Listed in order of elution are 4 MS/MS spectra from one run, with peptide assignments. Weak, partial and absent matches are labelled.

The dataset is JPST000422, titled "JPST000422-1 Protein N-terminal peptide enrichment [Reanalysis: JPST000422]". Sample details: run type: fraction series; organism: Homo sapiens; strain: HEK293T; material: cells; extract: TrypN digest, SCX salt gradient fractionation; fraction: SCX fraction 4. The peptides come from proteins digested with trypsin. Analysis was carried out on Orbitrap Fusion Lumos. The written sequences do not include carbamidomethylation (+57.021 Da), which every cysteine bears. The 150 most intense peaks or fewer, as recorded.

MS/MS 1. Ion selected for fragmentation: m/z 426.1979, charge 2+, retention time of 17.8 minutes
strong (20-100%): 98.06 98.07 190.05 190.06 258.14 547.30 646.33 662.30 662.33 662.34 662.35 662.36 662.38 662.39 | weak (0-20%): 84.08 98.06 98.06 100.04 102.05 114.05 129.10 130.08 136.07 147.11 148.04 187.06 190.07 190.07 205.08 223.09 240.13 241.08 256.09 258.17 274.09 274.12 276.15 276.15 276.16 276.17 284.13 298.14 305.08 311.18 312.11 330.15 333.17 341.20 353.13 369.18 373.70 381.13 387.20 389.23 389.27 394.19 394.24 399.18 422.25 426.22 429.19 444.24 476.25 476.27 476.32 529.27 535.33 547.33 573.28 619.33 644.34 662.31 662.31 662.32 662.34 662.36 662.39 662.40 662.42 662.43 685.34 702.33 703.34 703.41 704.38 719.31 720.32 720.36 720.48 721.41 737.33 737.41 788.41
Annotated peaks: 147.11 y1, 276.15 y2, 389.23 y3, 476.27 y4, 547.30 y5, 662.34 y6, 190.06 b1, 305.08 b2, 129.10 y1-H2O, 130.08 y1-NH3, 258.14 y2-H2O, 644.34 y6-H2O, 241.08 b2-CH4SO, 312.11 b3-CH4SO, 394.19 precursor-CH4SO++, 84.08 immonium K-NH3, 102.05 immonium E
Hits:
1. [Acetyl]-M[Oxidation]DASLEK (confidence 0.90)
Modifications: acetylation on the N-terminus and oxidation on M1 | Elemental formula: C34H58N8O15S | Calculated monoisotopic mass: 850.3742 Da | Bonds covered: 6 of 6

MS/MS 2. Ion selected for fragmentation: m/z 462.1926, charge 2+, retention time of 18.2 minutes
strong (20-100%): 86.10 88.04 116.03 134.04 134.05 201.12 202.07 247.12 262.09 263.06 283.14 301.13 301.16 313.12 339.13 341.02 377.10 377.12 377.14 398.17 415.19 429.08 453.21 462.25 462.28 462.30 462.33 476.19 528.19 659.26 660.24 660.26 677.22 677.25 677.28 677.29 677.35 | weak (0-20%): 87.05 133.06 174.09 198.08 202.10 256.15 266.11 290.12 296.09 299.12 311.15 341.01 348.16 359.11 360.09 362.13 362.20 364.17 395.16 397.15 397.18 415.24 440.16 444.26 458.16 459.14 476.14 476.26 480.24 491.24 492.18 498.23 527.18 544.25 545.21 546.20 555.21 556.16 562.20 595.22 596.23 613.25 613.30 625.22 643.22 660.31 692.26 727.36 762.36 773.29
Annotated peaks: 247.12 y2, 301.16 b3, 415.19 b4, 677.25 b6, 283.14 b3-H2O, 397.18 b4-H2O, 398.17 b4-NH3, 498.23 b5-CH4SO, 545.21 b5-NH3, 613.25 b6-CH4SO, 659.26 b6-H2O, 660.24 b6-NH3, 773.29 b7-NH3, 174.09 a2, 476.19 internal VNM[Oxidation]D, 86.10 immonium L/I
Hits:
1. NSVNM[Oxidation]DLD (confidence 0.90)
Modifications: oxidation on M5 | Elemental formula: C35H58N10O17S | Calculated monoisotopic mass: 922.3702 Da | Bonds covered: 3 of 7

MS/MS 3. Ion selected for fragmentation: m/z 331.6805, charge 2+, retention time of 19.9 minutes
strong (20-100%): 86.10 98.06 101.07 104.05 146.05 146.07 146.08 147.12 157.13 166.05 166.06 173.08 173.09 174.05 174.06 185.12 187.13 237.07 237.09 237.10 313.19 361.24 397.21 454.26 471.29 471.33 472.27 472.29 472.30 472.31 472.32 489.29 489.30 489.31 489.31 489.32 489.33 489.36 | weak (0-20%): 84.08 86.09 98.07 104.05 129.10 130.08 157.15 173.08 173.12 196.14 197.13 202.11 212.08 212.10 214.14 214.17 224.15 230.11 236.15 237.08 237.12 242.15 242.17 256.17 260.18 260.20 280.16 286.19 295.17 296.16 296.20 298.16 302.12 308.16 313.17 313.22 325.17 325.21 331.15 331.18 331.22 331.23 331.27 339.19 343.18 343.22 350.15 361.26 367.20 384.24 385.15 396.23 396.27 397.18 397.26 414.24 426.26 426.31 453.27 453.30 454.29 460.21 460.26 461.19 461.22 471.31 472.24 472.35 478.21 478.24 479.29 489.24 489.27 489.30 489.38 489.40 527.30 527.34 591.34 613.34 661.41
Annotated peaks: no ion series assigned
Hits: unidentified

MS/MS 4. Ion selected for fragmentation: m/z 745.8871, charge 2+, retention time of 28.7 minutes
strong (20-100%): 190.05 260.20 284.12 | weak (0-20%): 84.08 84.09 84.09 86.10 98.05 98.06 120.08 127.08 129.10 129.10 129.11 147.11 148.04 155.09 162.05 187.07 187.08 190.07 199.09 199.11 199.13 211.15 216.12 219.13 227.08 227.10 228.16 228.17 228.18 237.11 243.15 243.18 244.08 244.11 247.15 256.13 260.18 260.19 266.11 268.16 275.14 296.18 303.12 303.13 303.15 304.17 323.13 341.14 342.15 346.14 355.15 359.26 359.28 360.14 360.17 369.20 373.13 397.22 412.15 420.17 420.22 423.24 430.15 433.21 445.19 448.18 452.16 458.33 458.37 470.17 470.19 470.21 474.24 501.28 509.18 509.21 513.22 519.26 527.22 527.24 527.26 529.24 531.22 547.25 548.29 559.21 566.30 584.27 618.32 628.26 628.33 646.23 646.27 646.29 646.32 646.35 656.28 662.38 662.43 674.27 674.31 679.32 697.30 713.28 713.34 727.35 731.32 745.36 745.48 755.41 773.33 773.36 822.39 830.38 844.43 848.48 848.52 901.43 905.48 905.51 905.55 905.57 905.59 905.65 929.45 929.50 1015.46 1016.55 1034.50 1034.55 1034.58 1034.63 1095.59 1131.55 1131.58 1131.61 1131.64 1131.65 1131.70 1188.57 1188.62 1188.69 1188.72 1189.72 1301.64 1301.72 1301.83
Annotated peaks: 304.17 y2, 646.32 y5, 474.24 y8++, 284.12 b3, 628.33 y5-H2O, 929.50 y8-H2O, 266.11 b3-H2O, 256.13 a3, 86.10 immonium L/I, 120.08 immonium F, 129.11 immonium R
Hits:
1. PADIFSTLGERER (confidence 0.30)
2. [Acetyl]-M[Oxidation]LSDRVM[Oxidation]IPAQR (confidence 0.15)
The fragments do not clearly separate these candidates.